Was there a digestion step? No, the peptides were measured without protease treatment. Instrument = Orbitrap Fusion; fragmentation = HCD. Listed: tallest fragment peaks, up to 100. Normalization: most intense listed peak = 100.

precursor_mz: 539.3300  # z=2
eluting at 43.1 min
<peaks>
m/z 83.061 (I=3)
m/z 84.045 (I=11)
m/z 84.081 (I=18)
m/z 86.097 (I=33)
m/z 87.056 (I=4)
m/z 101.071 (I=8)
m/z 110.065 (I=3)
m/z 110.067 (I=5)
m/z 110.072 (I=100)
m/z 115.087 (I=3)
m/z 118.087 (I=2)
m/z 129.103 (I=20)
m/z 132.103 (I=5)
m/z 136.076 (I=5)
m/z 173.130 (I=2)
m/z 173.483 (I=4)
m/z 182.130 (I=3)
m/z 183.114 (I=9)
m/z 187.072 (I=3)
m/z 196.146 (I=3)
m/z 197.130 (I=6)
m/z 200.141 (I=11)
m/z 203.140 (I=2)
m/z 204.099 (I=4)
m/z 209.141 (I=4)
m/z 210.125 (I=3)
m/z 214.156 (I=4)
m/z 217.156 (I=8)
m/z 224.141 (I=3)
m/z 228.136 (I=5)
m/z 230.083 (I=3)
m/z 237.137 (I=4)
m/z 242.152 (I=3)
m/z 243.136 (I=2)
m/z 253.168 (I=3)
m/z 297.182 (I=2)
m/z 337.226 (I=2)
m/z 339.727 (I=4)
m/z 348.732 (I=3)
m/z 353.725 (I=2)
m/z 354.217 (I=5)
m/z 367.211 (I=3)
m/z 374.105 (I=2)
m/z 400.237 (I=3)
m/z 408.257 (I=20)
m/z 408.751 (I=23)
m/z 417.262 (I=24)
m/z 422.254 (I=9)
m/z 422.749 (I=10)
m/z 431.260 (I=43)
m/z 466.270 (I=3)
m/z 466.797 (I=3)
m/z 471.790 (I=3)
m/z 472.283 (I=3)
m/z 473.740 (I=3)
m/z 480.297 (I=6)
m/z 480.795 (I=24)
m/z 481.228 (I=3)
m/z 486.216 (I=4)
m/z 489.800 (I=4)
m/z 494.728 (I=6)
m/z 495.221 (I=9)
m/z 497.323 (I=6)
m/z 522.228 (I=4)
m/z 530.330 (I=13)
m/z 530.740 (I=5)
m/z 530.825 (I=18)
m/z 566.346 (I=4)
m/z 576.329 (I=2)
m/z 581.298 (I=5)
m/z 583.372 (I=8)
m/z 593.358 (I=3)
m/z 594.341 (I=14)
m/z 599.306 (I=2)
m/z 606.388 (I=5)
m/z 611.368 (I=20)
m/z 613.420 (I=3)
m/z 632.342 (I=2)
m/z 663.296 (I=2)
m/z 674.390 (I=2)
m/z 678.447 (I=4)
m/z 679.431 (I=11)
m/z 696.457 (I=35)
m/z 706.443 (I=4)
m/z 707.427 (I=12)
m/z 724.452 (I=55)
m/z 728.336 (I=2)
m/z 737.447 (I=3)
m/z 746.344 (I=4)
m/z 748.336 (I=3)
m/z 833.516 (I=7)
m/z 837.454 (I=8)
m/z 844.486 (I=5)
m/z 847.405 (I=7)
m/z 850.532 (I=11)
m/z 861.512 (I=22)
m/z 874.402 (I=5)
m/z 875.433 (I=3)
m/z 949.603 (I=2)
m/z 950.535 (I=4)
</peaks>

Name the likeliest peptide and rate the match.
QVIRNLHVV, 99%

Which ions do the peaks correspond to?
imm. Q-NH3 (84.045) | imm. L/I (86.097) | imm. N (87.056) | a1 (101.071) | imm. H (110.072) | y1 (118.087) | a2 (200.141) | int. HV-CO (209.141) | b2-H2O (210.125) | y2 (217.156) | b2 (228.136) | int. HV (237.137) | b5-H2O(2+) (297.182) | b6-H2O(2+) (353.725) | y3 (354.217) | b7-H2O(2+) (422.254) | b7-NH3(2+) (422.749) | b7(2+) (431.260) | b8-H2O(2+) (471.790) | b8-NH3(2+) (472.283) | b4-NH3 (480.297) | b8(2+) (480.795) | b4 (497.323) | p-H2O(2+) (530.330) | p-NH3(2+) (530.825) | a5 (583.372) | b5-H2O (593.358) | b5-NH3 (594.341) | b5 (611.368) | a6 (696.457) | b6-H2O (706.443) | b6-NH3 (707.427) | b6 (724.452) | y6 (737.447) | a7 (833.516) | b7-NH3 (844.486) | y7 (850.532) | b7 (861.512) | y8 (949.603)